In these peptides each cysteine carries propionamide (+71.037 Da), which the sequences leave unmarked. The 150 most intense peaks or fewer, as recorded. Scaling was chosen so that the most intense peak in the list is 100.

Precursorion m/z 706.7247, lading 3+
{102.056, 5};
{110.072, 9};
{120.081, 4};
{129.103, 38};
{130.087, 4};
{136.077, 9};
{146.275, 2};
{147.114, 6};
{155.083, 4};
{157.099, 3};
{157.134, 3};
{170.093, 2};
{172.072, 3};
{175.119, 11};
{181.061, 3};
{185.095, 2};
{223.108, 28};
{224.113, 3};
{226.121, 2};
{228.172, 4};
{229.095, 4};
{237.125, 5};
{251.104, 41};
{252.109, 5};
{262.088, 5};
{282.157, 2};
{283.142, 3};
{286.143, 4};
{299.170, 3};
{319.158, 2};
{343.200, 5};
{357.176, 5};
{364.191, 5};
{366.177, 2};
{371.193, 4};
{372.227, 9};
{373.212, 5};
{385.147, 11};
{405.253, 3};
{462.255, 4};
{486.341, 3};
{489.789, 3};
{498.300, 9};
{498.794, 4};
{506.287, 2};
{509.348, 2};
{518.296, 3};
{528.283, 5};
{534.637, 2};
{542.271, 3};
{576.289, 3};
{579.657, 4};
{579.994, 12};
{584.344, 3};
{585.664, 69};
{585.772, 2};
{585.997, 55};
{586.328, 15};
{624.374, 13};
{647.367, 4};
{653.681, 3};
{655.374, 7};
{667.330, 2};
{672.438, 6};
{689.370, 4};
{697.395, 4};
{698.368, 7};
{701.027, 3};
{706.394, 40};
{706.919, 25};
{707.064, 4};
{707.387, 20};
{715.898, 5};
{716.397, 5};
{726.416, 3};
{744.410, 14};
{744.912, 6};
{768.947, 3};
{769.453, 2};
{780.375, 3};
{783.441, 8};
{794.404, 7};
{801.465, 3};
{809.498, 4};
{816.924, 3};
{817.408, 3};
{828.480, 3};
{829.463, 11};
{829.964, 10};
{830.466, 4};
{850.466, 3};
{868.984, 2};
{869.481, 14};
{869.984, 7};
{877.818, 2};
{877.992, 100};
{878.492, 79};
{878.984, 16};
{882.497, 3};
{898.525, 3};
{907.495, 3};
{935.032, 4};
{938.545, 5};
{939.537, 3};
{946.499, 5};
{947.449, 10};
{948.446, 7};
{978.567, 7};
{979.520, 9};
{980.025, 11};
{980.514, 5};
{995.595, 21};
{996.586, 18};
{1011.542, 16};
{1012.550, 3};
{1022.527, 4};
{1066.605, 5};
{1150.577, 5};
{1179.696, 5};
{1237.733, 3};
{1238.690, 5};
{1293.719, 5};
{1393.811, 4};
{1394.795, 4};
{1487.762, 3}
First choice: SYIPGIGHNLQEHSVVLVR (99%)
PTMs: none; Molecular formula: C95H152N28O27; Calculated mass: 2117.1382 Da; Error: +6.6 ppm; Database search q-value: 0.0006; Precursor neutral mass: 2117.152 Da; Order taken from the database: S1-Y2, G5-I6, S14-V15, V16-V18
Matched peaks: 102.056 immonium E, 110.072 immonium H, 136.077 immonium Y, 175.119 y1, 223.108 a2, 224.113 a2 isotope, 251.104 b2, 252.109 b2 isotope, 364.191 b3, 371.193 internal LQE, 405.253 y7++, 486.341 y4, 576.289 internal PGIGHN, 585.664 y16+++, 585.997 y16+++ isotope, 586.328 y16+++ 2nd isotope, 647.367 y11++, 672.438 y6, 715.898 y12++, 716.397 y12++ isotope, 744.410 y13++, 744.912 y13++ isotope, 809.498 y7, 816.924 b15++, 829.463 y15++, 829.964 y15++ isotope, 830.466 y15++ 2nd isotope, 868.984 y16-H2O++, 869.481 y16-NH3++, 869.984 y16-NH3++ isotope, 877.992 y16++, 878.492 y16++ isotope, 938.545 y8, 1066.605 y9, 1179.696 y10, 1293.719 y11

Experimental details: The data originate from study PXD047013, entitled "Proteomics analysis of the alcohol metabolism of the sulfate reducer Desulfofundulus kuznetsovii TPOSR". Organism(s): Desulfofundulus sp. TPOSR. Cell pellets sonicated in Tris-HCl, reduced (DTT), denatured (urea), alkylated (acrylamide), protein aggregation capture on magnetic beads, trypsin digestion, C8 cleanup; nanoLC C18 50 min gradient, Orbitrap Exploris 480 MS/MS, label-free quantification. Cleaved with trypsin. Spectra were acquired by HCD fragmentation; the instrument was Orbitrap Exploris 480.